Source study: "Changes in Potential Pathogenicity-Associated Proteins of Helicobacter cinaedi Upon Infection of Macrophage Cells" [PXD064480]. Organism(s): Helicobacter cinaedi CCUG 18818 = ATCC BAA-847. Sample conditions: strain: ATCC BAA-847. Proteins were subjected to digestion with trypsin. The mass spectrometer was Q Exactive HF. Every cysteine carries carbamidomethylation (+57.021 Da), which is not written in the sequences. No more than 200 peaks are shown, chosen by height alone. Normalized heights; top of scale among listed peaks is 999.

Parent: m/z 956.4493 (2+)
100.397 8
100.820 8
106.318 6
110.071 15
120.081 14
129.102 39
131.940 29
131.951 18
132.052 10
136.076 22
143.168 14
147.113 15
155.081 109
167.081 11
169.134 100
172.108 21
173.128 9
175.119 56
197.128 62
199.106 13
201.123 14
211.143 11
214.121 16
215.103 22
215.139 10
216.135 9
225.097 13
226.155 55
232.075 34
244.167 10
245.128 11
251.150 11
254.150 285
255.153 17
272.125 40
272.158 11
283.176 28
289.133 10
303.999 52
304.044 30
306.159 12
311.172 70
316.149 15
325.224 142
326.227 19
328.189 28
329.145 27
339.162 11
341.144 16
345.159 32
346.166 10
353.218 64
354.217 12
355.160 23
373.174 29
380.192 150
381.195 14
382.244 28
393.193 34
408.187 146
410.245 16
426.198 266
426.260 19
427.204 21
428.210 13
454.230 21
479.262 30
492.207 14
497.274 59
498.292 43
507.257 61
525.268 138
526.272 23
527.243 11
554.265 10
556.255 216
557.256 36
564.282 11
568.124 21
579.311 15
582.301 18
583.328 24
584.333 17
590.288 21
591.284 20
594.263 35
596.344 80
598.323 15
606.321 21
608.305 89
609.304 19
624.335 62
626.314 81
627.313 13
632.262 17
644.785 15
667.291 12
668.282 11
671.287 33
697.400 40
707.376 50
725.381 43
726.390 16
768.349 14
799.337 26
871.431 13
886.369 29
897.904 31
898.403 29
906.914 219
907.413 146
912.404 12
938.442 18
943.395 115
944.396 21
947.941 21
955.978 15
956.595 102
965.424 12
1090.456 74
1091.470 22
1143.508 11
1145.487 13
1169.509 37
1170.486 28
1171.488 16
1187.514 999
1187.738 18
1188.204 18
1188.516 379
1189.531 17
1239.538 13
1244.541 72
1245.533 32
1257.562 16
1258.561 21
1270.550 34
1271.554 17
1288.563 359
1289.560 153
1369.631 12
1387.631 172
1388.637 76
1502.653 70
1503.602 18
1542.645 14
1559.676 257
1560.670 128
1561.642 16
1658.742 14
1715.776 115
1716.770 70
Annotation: [(175.119, "y1"), (306.159, "y2"), (393.193, "y3"), (556.255, "y4"), (671.287, "y5"), (799.337, "y6"), (886.369, "y7"), (943.395, "y8"), (1090.456, "y9"), (1187.514, "y10"), (594.263, "y10^2"), (1288.563, "y11"), (644.785, "y11^2"), (1387.631, "y12"), (1502.653, "y13"), (1559.676, "y14"), (1658.742, "y15"), (1715.776, "y16"), (906.914, "y17^2"), (197.128, "b2"), (254.150, "b3"), (353.218, "b4"), (410.245, "b5"), (525.268, "b6"), (624.335, "b7"), (725.381, "b8"), (289.133, "y2-17"), (1169.509, "y10-18"), (1170.486, "y10-17"), (1270.550, "y11-18"), (1369.631, "y12-18"), (1542.645, "y14-17"), (897.904, "y17-18^2"), (507.257, "b6-18"), (606.321, "b7-18"), (707.376, "b8-18"), (169.134, "a2"), (226.155, "a3"), (325.224, "a4"), (382.244, "a5"), (497.274, "a6"), (596.344, "a7"), (947.941, "precursor-17^2"), (155.081, "int PG"), (173.128, "int VT-28"), (199.106, "int TP"), (201.123, "int VT"), (215.103, "int DV"), (245.128, "int PF"), (272.125, "int VGD"), (311.172, "int PGVG"), (316.149, "int DVT"), (329.145, "int GVGD"), (373.174, "int GDVT"), (426.198, "int PGVGD"), (120.081, "imm. F"), (136.076, "imm. Y"), (255.153, "b3 iso1"), (326.227, "a4 iso1"), (427.204, "int PGVGD iso1"), (526.272, "b6 iso1"), (557.256, "y4 iso1"), (726.390, "b8 iso1"), (898.403, "y17-18^2 iso1"), (907.413, "y17^2 iso1"), (944.396, "y8 iso1"), (1171.488, "y10-17 iso1"), (1188.516, "y10 iso1"), (1271.554, "y11-18 iso1"), (1289.560, "y11 iso1"), (1388.637, "y12 iso1"), (1560.670, "y14 iso1"), (1716.770, "y16 iso1")]
ID: VPGVGDVTPFGSQDYSMR
Estimated confidence: 0.99
Share of listed intensity explained: 76%
Backbone bonds with an ion: 17 of 17
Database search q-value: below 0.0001